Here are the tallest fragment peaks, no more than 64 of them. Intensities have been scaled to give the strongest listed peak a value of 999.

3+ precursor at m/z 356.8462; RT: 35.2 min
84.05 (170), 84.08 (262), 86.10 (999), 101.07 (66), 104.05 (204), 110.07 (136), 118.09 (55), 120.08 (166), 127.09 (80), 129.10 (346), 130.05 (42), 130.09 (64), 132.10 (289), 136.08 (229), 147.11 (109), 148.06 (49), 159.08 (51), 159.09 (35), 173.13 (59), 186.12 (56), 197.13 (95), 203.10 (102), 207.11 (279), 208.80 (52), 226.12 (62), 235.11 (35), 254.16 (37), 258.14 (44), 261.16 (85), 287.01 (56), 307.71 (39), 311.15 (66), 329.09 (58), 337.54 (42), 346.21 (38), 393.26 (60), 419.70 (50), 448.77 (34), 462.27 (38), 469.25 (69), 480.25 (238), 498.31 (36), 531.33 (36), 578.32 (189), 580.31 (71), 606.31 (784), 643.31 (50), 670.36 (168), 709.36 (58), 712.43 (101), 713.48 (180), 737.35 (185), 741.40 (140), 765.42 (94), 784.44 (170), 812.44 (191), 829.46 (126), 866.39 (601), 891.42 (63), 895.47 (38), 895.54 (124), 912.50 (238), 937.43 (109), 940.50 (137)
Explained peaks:
imm E-H2O	84.05
imm L/I	86.10
imm M	104.05
imm H	110.07
y1	132.10
b2	254.16
b4	469.25
a5	578.32
b5	606.31
a6	709.36
b6	737.35
b7	866.39
b8	937.43
Sequence: RPTNHMEAL [0.99]
Modified residues: none
Formula: C44H73N15O14S
Precursor mass error: -1.3 ppm
Intensity explained: 43%
Bonds covered: 6 of 8
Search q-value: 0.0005
Taxon: Homo sapiens

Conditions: Sample origin: Homo sapiens. Sample conditions: material: lung tumor tissue; clinical group: non-small cell lung carcinoma; extract: MHC class I immunoprecipitation (W6/32), eluted peptides. Proteolytic digestion was not part of the sample preparation. Source instrument: orbitrap.